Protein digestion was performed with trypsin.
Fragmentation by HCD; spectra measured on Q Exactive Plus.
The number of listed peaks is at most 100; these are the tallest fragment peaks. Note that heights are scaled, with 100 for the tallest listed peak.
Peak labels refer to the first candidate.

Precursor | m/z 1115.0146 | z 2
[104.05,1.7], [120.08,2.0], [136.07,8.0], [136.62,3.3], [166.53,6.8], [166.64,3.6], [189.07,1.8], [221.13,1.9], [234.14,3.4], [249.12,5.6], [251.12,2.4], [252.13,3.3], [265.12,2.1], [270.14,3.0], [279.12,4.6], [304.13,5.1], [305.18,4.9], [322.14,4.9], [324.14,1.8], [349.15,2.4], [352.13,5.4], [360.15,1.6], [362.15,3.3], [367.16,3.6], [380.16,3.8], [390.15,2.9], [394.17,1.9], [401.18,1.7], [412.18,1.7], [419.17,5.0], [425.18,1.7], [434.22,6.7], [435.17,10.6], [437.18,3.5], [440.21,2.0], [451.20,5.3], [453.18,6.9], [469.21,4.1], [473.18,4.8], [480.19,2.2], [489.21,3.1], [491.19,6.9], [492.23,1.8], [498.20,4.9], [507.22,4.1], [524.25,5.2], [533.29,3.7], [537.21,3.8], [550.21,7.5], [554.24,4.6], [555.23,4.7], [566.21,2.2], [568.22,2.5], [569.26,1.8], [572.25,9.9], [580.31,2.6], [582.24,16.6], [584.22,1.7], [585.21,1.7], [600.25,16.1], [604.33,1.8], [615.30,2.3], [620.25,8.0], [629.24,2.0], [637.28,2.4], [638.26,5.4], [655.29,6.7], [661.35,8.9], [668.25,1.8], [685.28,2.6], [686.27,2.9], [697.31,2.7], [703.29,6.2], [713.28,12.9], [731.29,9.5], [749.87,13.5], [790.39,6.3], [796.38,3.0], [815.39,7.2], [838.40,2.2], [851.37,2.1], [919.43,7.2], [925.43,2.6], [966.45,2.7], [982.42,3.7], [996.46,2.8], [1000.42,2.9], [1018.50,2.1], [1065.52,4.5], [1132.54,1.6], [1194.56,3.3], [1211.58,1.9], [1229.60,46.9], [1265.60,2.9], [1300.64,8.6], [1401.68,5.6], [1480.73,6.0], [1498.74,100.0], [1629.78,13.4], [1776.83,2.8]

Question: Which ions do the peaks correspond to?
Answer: y2 234.14 | y3 305.18 | y4 434.22 | y5 533.29 | y6 604.33 | y7 661.35 | y8 790.39 | y9 919.43 | y10 1018.50 | y11 1132.54 | y12 1229.60 | y12^2 615.30 | y13 1300.64 | y14 1401.68 | y15 1498.74 | y15^2 749.87 | y16 1629.78 | y16^2 815.39 | y17 1776.83 | b2 189.07 | b3 352.13 | b4 453.18 | b5 600.25 | b6 731.29 | b9 1000.42 | y12-H2O 1211.58 | y15-H2O 1480.73 | b4-H2O 435.17 | b5-H2O 582.24 | b6-H2O 713.28 | b9-H2O 982.42 | a3 324.14 | a4 425.18 | a5 572.25 | a6 703.29 | internal-TF-CO 221.13 | internal-TF 249.12 | internal-FM-CO 251.12 | internal-PTA-H2O 252.13 | internal-YT 265.12 | internal-PTA 270.14 | internal-FM 279.12 | internal-GYT-H2O 304.13 | internal-GYT 322.14 | internal-TFM-H2O 362.15 | internal-TFM 380.16 | internal-YTF-H2O 394.17 | internal-MPTA 401.18 | internal-YTF 412.18 | internal-PNVE 440.21 | internal-GYTF 469.21 | internal-PNVEE 569.26 | internal-PTAPNV 580.31 | Imm-M 104.05 | Imm-F 120.08 | Imm-Y 136.07

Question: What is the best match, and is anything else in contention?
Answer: MGYTFMPTAPNVEEGAVEASK [firm, 99%]

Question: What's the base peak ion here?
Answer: m/z 1498.74 is y15: the last 15 residues (PTAPNVEEGAVEASK), charge 1+.